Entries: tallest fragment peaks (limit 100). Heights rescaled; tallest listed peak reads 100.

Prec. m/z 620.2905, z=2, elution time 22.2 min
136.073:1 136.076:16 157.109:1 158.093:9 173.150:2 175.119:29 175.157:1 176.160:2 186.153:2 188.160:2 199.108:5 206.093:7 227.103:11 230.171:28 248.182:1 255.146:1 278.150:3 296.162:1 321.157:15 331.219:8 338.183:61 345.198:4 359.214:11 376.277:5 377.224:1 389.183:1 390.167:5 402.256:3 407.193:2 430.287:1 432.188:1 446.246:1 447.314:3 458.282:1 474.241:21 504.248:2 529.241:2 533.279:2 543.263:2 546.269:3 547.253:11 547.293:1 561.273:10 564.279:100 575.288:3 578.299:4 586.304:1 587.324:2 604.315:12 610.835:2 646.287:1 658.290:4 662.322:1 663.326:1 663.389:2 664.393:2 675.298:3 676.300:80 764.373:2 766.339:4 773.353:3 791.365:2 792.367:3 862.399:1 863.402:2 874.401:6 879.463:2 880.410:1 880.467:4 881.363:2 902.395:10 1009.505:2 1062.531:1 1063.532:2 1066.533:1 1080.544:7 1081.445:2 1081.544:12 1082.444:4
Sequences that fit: {"[TMT6plex]-EDSDPEYR": "99%"}
PTMs: a TMT 6/10/11-plex tag on the N-terminus
Elemental formula: C49[13C]4H79N12[15N]O21
Theoretical neutral mass: 1238.5618 Da
Precursor error: +3.7 ppm
Share of listed intensity explained: 77%
Backbone bonds with an ion: 7 of 7
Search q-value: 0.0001
Source protein: WD repeat-containing protein 7 (Wdr7, Q920I9)
Protein positions: 774-781
Observed mass: 1238.566 Da
Fragment assignments:
- 564.279: y4
- 676.300: b4
- 338.183: y2
- 175.119: y1
- 230.171: tag ion
- 474.241: b2
- 136.076: immonium Y
- 321.157: y2-NH3
- 359.214: b1
- 547.253: y4-NH3
- 227.103: internal-PE
- 902.395: b6
- 561.273: b3
- 158.093: y1-NH3
- 331.219: a1
- 874.401: a6
- 199.108: internal-PE-CO
- 390.167: internal-PEY
- 658.290: b4-H2O
- 766.339: y6
- 546.269: y4-H2O
- 773.353: b5
- 533.279: a3
- 543.263: b3-H2O
- 881.363: y7
- 446.246: a2
- 157.109: y1-H2O
Probably mixed in: [TMT6plex]-ESESEAK[TMT6plex] (2+, m/z 619.34): y1 376.277, y2 447.314, b3 575.288, b4 662.322, y4 663.389, b5 791.365, b6 862.399, y6 879.463

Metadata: Sample species: Mus musculus. Sample conditions: material: spinal cord, Triton X-100 insoluble fraction; extract: 0.5% Triton X-100 insoluble fraction. Digest: trypsin. Recorded on Orbitrap Fusion Lumos.